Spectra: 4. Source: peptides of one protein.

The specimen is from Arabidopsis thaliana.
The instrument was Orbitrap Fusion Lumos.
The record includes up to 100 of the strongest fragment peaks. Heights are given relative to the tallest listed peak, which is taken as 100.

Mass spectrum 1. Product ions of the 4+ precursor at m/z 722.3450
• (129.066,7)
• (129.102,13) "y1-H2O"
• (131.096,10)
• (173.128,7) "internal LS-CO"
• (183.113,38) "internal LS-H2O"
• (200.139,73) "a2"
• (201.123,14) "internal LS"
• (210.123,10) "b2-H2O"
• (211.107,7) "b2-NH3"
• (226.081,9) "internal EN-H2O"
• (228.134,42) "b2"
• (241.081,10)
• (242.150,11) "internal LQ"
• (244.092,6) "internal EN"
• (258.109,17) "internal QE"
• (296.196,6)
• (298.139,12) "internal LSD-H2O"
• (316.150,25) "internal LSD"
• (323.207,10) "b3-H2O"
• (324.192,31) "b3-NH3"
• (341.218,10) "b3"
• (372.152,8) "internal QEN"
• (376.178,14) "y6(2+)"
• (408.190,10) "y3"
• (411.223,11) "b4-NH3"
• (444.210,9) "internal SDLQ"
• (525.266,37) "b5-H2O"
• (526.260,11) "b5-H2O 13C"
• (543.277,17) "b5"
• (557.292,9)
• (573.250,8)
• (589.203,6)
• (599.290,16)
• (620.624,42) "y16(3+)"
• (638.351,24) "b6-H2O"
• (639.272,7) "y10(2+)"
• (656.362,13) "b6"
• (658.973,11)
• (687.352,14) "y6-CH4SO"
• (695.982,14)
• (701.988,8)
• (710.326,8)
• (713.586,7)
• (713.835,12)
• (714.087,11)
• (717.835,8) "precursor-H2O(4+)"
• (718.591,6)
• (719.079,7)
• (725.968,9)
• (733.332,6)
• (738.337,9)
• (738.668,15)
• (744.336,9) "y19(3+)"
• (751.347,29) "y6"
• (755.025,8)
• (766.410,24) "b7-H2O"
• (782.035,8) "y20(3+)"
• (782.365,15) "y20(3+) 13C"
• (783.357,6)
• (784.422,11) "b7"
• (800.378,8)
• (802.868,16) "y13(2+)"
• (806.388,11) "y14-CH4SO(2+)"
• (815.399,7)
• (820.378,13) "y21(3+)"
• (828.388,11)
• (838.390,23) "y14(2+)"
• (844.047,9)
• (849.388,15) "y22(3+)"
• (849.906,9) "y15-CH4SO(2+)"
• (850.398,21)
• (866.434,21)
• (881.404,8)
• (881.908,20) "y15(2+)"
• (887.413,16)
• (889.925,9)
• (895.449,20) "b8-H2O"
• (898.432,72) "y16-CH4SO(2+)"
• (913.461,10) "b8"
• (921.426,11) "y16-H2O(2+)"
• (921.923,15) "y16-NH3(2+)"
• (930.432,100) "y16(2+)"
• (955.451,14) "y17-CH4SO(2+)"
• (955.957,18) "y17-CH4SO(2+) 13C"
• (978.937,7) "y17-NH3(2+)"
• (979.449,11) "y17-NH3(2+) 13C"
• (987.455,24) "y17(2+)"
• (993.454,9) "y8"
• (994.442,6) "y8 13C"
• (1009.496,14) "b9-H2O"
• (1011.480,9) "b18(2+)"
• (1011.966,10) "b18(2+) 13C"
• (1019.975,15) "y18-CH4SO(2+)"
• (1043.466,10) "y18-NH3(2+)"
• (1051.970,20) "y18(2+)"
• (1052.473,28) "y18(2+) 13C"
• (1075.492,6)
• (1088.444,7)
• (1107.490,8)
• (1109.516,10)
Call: QVLSDLQENPSAAQKHM[+15.9949]QNPM[+15.9949]VM[+15.9949]NK
Confidence in the match: very strong, 99%
Other possibilities: n/a

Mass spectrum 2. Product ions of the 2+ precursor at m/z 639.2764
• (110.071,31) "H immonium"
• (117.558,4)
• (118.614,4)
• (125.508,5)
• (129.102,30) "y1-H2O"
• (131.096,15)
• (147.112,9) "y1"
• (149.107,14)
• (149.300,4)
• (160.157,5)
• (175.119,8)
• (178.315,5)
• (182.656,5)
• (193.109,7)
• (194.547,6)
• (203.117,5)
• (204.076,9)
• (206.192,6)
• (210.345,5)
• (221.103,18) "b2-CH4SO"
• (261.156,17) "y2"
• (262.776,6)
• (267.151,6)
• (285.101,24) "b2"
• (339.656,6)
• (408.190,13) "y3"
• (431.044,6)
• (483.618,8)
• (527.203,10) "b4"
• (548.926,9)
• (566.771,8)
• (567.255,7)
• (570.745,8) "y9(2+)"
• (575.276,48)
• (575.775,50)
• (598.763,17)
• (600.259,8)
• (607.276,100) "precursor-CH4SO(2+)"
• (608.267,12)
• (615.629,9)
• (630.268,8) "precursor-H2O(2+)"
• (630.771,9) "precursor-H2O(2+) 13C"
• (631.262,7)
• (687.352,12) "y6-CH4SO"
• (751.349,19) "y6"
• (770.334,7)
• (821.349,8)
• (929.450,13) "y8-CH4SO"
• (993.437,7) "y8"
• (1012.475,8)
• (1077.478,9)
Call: HM[+15.9949]QNPM[+15.9949]VM[+15.9949]NK
Confidence in the match: very strong, 99%
Other possibilities: n/a

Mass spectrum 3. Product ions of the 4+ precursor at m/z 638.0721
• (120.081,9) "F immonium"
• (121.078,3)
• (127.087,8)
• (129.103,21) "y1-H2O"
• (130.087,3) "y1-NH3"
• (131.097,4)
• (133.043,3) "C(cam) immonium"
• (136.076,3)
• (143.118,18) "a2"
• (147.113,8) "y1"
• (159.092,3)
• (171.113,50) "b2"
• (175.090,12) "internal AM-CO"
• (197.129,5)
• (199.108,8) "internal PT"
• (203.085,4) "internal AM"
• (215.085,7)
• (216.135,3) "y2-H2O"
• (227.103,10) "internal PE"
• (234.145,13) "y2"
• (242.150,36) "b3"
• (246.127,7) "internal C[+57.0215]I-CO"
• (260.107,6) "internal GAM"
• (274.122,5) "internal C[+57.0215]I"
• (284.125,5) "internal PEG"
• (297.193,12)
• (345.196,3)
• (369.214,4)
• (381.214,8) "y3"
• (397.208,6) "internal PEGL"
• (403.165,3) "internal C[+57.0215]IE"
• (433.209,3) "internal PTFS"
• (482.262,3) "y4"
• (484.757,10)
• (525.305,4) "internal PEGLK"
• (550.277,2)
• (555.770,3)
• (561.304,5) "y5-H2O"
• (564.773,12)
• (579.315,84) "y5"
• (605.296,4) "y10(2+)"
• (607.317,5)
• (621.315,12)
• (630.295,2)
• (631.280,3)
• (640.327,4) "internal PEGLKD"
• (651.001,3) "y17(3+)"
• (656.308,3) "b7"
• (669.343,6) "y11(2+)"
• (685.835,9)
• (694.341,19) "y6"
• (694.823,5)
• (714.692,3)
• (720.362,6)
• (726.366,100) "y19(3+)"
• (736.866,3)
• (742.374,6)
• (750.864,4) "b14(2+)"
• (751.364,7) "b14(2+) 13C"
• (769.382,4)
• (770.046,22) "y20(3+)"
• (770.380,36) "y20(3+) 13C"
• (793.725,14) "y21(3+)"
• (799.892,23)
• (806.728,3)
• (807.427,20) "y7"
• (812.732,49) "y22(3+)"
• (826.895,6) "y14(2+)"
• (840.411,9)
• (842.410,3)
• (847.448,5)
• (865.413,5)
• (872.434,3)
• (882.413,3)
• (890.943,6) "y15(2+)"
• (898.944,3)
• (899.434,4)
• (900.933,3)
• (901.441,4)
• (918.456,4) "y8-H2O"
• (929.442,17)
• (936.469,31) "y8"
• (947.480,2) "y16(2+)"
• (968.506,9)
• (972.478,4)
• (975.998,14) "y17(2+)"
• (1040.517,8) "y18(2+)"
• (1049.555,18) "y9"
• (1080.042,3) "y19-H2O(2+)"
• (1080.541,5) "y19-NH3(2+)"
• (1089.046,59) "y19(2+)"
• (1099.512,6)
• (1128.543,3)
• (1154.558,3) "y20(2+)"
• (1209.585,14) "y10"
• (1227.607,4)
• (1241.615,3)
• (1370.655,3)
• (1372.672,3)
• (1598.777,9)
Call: LGAMPEGLKDAEKC[+57.0215]IELDPTFSK
Confidence in the match: very strong, 99%
Other possibilities: n/a

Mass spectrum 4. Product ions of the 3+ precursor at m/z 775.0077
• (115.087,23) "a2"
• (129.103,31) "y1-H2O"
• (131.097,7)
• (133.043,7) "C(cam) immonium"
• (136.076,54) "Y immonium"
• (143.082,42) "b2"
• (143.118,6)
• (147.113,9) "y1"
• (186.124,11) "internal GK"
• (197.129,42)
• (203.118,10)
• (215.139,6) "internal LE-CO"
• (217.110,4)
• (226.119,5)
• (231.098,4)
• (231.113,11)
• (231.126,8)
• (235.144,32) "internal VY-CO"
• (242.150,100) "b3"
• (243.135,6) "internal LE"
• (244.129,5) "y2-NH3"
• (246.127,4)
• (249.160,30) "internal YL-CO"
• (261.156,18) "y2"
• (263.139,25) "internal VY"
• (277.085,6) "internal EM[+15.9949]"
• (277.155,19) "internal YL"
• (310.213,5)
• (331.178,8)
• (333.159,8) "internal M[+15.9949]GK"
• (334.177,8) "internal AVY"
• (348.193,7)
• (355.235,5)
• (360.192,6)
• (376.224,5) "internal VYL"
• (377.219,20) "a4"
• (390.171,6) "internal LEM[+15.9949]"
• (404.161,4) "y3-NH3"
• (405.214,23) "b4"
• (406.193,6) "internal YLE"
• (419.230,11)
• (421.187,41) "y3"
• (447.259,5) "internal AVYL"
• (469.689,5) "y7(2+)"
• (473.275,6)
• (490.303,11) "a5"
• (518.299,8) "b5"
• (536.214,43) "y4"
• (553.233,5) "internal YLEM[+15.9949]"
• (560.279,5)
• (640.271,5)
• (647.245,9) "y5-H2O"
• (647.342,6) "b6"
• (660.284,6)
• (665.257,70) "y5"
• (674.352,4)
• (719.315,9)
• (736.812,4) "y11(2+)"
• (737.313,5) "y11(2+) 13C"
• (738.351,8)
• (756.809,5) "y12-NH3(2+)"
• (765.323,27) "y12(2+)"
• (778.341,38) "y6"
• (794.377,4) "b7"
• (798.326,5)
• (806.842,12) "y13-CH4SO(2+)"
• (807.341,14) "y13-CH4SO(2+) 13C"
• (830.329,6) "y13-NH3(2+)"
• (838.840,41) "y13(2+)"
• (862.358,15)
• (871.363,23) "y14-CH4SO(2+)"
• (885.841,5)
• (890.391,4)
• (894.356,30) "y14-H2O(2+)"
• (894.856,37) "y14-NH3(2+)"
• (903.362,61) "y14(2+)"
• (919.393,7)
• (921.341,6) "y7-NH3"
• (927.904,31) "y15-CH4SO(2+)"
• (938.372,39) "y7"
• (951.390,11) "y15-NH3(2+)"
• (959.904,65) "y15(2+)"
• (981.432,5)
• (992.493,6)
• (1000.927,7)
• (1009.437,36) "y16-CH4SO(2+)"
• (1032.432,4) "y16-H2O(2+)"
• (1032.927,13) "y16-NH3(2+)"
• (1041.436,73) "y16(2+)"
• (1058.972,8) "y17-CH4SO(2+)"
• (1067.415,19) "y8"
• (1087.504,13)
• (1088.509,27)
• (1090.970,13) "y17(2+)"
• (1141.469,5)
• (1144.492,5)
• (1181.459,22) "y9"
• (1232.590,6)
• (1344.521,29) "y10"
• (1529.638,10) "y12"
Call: AAVYLEM[+15.9949]GKYNEC[+57.0215]IEDC[+57.0215]NK
Confidence in the match: very strong, 99%
Other possibilities: n/a

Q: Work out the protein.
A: Hsp70-Hsp90 organizing protein 1 (HOP1, Q9LNB6).

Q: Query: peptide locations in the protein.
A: AAVYLEMGKYNECIEDCNK (285-303), LGAMPEGLKDAEKCIELDPTFSK (430-452), QVLSDLQENPSAAQKHMQNPMVMNK (535-559), HMQNPMVMNK (550-559).

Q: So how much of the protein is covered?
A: The covered part amounts to 67 of 572 residues (12%).